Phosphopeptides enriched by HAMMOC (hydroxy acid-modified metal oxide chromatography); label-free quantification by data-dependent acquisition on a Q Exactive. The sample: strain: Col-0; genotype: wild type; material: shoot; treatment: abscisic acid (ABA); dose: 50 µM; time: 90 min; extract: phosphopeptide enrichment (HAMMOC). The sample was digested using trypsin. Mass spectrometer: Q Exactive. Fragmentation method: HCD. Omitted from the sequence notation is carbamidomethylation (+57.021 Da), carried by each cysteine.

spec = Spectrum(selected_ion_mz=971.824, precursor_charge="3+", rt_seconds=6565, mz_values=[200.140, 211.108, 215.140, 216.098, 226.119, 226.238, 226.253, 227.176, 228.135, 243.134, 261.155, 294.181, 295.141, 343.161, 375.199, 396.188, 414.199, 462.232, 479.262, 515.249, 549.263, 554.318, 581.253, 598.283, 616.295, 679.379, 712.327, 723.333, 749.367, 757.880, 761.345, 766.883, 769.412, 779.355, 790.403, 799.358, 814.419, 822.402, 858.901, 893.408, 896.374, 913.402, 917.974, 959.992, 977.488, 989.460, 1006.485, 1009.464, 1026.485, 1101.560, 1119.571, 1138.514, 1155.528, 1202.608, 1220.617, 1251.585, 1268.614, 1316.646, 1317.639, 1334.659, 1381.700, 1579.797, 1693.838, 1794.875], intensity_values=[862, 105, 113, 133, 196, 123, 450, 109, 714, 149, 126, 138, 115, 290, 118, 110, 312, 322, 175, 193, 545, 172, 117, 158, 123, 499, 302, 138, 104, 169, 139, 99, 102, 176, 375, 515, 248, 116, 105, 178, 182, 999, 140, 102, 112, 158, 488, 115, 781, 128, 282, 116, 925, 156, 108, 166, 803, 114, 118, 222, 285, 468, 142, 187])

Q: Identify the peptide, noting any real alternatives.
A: NLDATTYNLITNPTLLEINSYSSNNK, 0.99

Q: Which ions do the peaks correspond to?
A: {"200.14": "a2", "211.11": "b2-NH3", "215.14": "int(IT)", "216.10": "int(TN)", "227.18": "int(LI)", "228.14": "b2", "243.13": "int(LE)", "261.16": "y2", "343.16": "b3", "375.20": "y3", "396.19": "b4-H2O", "414.20": "b4", "462.23": "y4", "515.25": "b5", "549.26": "y5", "554.32": "int(PTLLE)", "598.28": "b6-H2O", "616.30": "b6", "712.33": "y6", "761.35": "b7-H2O", "779.36": "b7", "790.40": "y14^2+", "799.36": "y7", "893.41": "b8", "896.37": "y8-NH3", "913.40": "y8", "989.46": "b9-NH3", "1006.49": "b9", "1009.46": "y9-NH3", "1026.49": "y9", "1101.56": "b10-H2O", "1119.57": "b10", "1155.53": "y10", "1202.61": "b11-H2O", "1220.62": "b11", "1251.59": "y11-NH3", "1268.61": "y11", "1316.65": "b12-H2O", "1317.64": "b12-NH3", "1334.66": "b12", "1381.70": "y12", "1579.80": "y14", "1693.84": "y15", "1794.88": "y16"}

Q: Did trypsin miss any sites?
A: The peptide contains none.

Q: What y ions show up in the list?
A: y2, y3, y4, y5, y6, y7, y8, y9, y10, y11, y12, y14, y15 and y16.